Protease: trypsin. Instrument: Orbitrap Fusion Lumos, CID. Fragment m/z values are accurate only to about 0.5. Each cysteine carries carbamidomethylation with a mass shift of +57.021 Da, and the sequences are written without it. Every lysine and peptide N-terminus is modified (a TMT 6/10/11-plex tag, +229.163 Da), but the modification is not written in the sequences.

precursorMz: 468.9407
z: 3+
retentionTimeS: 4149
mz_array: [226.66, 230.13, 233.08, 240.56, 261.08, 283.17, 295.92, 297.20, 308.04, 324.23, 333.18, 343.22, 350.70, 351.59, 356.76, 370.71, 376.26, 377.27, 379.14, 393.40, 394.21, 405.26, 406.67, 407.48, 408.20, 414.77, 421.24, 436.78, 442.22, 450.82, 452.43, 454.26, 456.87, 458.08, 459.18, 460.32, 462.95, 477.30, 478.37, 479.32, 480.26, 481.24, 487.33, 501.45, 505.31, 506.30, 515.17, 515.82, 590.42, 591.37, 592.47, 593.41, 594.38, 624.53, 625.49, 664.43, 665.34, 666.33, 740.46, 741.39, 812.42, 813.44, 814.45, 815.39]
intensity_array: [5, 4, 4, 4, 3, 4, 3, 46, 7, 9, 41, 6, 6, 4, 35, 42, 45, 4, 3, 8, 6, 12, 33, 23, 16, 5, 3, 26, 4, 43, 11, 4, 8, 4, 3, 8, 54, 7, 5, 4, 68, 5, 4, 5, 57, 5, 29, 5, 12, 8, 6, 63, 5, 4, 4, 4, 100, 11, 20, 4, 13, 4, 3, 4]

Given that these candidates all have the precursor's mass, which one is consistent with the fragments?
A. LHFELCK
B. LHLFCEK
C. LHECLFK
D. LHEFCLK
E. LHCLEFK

Pick B, LHLFCEK. b and y ion matches: 7 for A, 16 for B, 7 for C, 8 for D and 8 for E.

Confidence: firm, 99%
Peak annotations: 665.34 -> y3; 480.26 -> b2; 593.41 -> b3; 505.31 -> y2; 462.95 -> parent-H2O+++; 297.20 -> b3++; 376.26 -> y1; 450.82 -> b5++; 370.71 -> b4++; 333.18 -> y3++; 406.67 -> y4++; 515.17 -> b6++; 740.46 -> b4; 812.42 -> y4; 666.33 -> y3 13C; 343.22 -> b1; 594.38 -> b3 13C; 481.24 -> b2 13C; 487.33 -> y2-H2O; 741.39 -> b4 13C; 377.27 -> y1 13C; 813.44 -> y4 13C